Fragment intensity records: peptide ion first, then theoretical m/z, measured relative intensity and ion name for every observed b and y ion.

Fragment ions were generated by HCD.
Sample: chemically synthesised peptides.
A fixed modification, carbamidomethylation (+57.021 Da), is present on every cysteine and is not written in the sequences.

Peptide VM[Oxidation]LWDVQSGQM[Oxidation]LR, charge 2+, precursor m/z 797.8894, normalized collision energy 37
```text
1. (247.111,100) (b2)
2. (360.195,28) (b3)
3. (1049.504,19) (y9)
4. (175.119,19) (y1)
5. (835.409,19) (y7)
6. (707.350,18) (y6)
7. (934.477,13) (y8)
8. (1235.584,11) (y10)
9. (288.203,9) (y2)
10. (620.318,7) (y5)
11. (1348.668,7) (y11)
12. (661.301,5) (b5)
13. (435.238,4) (y3)
14. (546.274,2) (b4)
15. (418.208,2) (y7 2+)
```

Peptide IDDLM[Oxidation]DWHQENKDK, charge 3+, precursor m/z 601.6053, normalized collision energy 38
```text
1. (344.145,100) (b3)
2. (262.140,97) (y2)
3. (229.118,95) (b2)
4. (898.438,79) (y7)
5. (147.113,68) (y1)
6. (633.320,53) (y5)
7. (761.379,53) (y6)
8. (504.278,41) (y4)
9. (1084.517,40) (y8)
10. (1199.544,32) (y9)
11. (542.762,25) (y8 2+)
12. (449.723,23) (y7 2+)
13. (600.276,21) (y9 2+)
14. (845.362,19) (y13 2+)
15. (673.793,19) (y10 2+)
16. (730.335,18) (y11 2+)
17. (390.235,17) (y3)
18. (787.849,14) (y12 2+)
19. (650.269,11) (b10 2+)
20. (1346.579,8) (y10)
```

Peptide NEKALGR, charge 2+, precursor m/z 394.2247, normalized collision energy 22
```text
1. (416.262,100) (y4)
2. (544.357,94) (y5)
3. (272.682,33) (y5 2+)
4. (244.093,30) (b2)
5. (337.203,28) (y6 2+)
6. (345.224,26) (y3)
7. (232.140,14) (y2)
8. (673.399,10) (y6)
9. (443.225,8) (b4)
10. (175.119,5) (y1)
11. (556.309,4) (b5)
12. (372.188,3) (b3)
13. (613.330,1) (b6)
```

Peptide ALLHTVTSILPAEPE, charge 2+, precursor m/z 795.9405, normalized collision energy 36
```text
1. (245.113,100) (y2)
2. (536.319,13) (b5)
3. (635.388,10) (b6)
4. (435.271,10) (b4)
5. (736.435,7) (b7)
6. (823.467,7) (b8)
7. (148.060,7) (y1)
8. (1049.635,6) (b10)
9. (542.246,5) (y5)
10. (936.551,5) (b9)
11. (374.156,1) (y3)
12. (185.128,1) (b2)
13. (655.330,1) (y6)
14. (298.213,1) (b3)
15. (412.237,1) (b8 2+)
16. (1217.725,1) (b12)
17. (1346.768,1) (b13)
18. (1146.688,1) (b11)
19. (525.321,1) (b10 2+)
```

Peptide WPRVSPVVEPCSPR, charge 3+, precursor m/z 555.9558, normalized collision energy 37
```text
1. (616.287,100) (y5)
2. (822.462,40) (b7)
3. (308.647,28) (y5 2+)
4. (175.119,23) (y1)
5. (519.234,21) (y4)
6. (626.341,18) (b5)
7. (844.398,18) (y7)
8. (745.330,16) (y6)
9. (362.200,14) (b6 2+)
10. (272.172,12) (y2)
11. (359.204,12) (y3)
12. (921.531,11) (b8)
13. (1050.573,6) (b9)
14. (313.674,3) (b5 2+)
15. (740.390,3) (y13 2+)
16. (723.394,3) (b6)
```

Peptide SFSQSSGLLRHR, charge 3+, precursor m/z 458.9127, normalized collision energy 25
```text
1. (570.815,100) (y10 2+)
2. (463.270,13) (y8 2+)
3. (527.299,12) (y9 2+)
4. (235.108,9) (b2)
5. (532.280,6) (b10 2+)
6. (175.119,3) (y1)
7. (644.349,2) (y11 2+)
8. (419.754,2) (y7 2+)
9. (322.140,1) (b3)
10. (681.284,1) (b7)
11. (312.178,1) (y2)
```

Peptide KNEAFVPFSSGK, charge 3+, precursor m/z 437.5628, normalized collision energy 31
```text
1. (622.320,100) (y6)
2. (590.293,76) (b5)
3. (311.663,61) (y6 2+)
4. (378.198,45) (y4)
5. (525.267,43) (y5)
6. (443.225,19) (b4)
7. (291.166,19) (y3)
8. (689.362,14) (b6)
9. (204.134,11) (y2)
10. (147.113,8) (y1)
11. (243.145,7) (b2)
12. (372.188,7) (b3)
13. (721.388,2) (y7)
14. (345.184,1) (b6 2+)
```

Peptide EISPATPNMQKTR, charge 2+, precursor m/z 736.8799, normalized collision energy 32
```text
1. (874.456,100) (y7)
2. (572.301,59) (y10 2+)
3. (1143.594,37) (y10)
4. (615.817,34) (y11 2+)
5. (975.504,22) (y8)
6. (1230.626,18) (y11)
7. (488.256,18) (y8 2+)
8. (1046.541,14) (y9)
9. (437.732,14) (y7 2+)
10. (243.134,11) (b2)
11. (672.359,5) (y12 2+)
12. (276.167,4) (y2)
13. (777.404,4) (y6)
14. (663.361,4) (y5)
15. (330.166,4) (b3)
16. (175.119,4) (y1)
17. (404.262,4) (y3)
18. (532.320,4) (y4)
19. (599.300,3) (b11 2+)
20. (599.304,3) (b6)
21. (523.774,3) (y9 2+)
22. (498.256,1) (b5)
23. (389.205,1) (y6 2+)
```

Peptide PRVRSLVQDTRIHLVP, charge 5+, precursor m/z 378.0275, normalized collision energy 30
```text
1. (520.302,100) (b13 3+)
2. (116.071,63) (y1)
3. (526.304,39) (b9 2+)
4. (355.227,35) (b6 2+)
5. (436.921,24) (b11 3+)
6. (298.685,19) (b5 2+)
7. (404.761,14) (b7 2+)
8. (474.616,12) (b12 3+)
9. (557.997,8) (b14 3+)
10. (255.169,6) (b4 2+)
11. (779.950,6) (b13 2+)
12. (465.282,6) (y4)
13. (711.420,6) (b12 2+)
14. (468.791,5) (b8 2+)
15. (511.967,5) (y13 3+)
16. (215.139,2) (y2)
17. (199.459,2) (b5 3+)
```

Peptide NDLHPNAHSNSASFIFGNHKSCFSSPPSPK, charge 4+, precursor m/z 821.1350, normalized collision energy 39
```text
1. (525.303,100) (y5)
2. (244.166,75) (y2)
3. (230.077,48) (b2)
4. (480.220,35) (b4)
5. (1093.498,31) (y10)
6. (147.113,23) (y1)
7. (343.161,22) (b3)
8. (420.190,20) (b12 3+)
9. (762.353,19) (b7)
10. (673.298,14) (b13 2+)
11. (331.198,14) (y3)
12. (612.335,14) (y6)
13. (1006.466,13) (y9)
14. (493.726,11) (b9 2+)
15. (1221.593,11) (y11)
16. (846.436,10) (y8)
17. (428.250,9) (y4)
18. (550.747,8) (b10 2+)
19. (803.374,8) (b15 2+)
20. (1013.458,7) (b28 3+)
21. (450.210,7) (b8 2+)
22. (691.316,6) (b6)
```

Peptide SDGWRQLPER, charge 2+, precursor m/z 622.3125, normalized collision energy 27
```text
1. (521.283,100) (y8 2+)
2. (175.119,12) (y1)
3. (1069.506,9) (b9)
4. (843.411,6) (b7)
5. (401.214,5) (y3)
6. (642.357,4) (y5)
7. (514.298,2) (y4)
8. (602.268,2) (b5)
9. (730.327,1) (b6)
10. (203.066,1) (b2)
11. (446.167,1) (b4)
12. (260.088,1) (b3)
13. (492.772,1) (y7 2+)
```